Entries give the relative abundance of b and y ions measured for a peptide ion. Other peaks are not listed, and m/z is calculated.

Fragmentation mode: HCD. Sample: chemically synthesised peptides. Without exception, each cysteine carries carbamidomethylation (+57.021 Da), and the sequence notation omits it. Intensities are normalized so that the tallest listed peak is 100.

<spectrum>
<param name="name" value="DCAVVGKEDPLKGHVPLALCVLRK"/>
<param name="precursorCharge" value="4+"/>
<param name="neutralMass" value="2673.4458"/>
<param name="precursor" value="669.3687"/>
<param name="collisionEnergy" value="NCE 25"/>
<mz>147.11 276.06 303.21 338.20 347.10 394.74 416.30 430.20 430.26 446.17 454.94 497.64 515.37 535.33 535.33 536.24 545.24 567.68 584.87 629.66 649.04 653.39 667.36 675.40 681.91 691.74 710.75 720.70 743.77 745.95 753.87 776.79 788.48 800.47 803.41 843.45 851.02 908.47 943.99 972.60 973.06 974.42 1000.54 1069.66</mz>
<intensity>4 28 4 7 37 10 6 2 4 26 3 7 11 59 59 2 9 100 5 18 2 3 6 31 21 5 38 3 50 9 8 31 13 42 29 4 5 3 10 3 2 29 5 15</intensity>
<assignment>"y1" "b2" "y2" "y5++" "b3" "y6++" "y3" "b8++" "y7++" "b4" "y12+++" "y13+++" "y4" "y9++" "y14+++" "b10++" "b5" "y15+++" "y10++" "b18+++" "y17+++" "y11++" "b19+++" "y5" "y12++" "y18+++" "y19+++" "b20+++" "y20+++" "y13++" "b14++" "y21+++" "y6" "y22+++" "b15++" "b23+++" "y15++" "b17++" "b18++" "y8" "y17++" "b9" "b19++" "y9"</assignment>
</spectrum>

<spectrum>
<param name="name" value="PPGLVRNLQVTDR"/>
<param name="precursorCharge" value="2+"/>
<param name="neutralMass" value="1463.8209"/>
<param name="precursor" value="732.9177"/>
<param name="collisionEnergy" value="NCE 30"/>
<mz>175.12 290.15 488.29 537.82 620.39 635.86 645.86 684.39 731.40 734.43 845.45 975.57 1290.72</mz>
<intensity>100 3 6 4 4 10 12 21 5 3 9 4 79</intensity>
<assignment>"y1" "y2" "b9++" "b10++" "b6" "y11++" "b12++" "y12++" "y6" "b7" "y7" "b9" "b12"</assignment>
</spectrum>

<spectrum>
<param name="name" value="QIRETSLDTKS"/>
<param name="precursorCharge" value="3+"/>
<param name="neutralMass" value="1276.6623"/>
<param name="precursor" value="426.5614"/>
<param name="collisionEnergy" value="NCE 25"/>
<mz>106.05 225.61 234.14 242.15 264.15 282.16 314.67 325.67 335.19 358.19 376.20 398.25 450.22 472.25 518.77 522.77 527.29 563.30 575.31 586.82 628.34 650.34 715.37 751.38 828.46 943.48 1044.53</mz>
<intensity>8 3 17 2 1 15 4 2 53 5 1 1 100 4 20 3 4 41 14 2 9 17 21 2 3 4 2</intensity>
<assignment>"y1" "y4++" "y2" "b2" "b4++" "y5++" "b5++" "y6++" "y3" "b6++" "y7++" "b3" "y4" "b8++" "y9++" "b9++" "b4" "y5" "y10++" "b10++" "b5" "y6" "b6" "y7" "b7" "b8" "b9"</assignment>
</spectrum>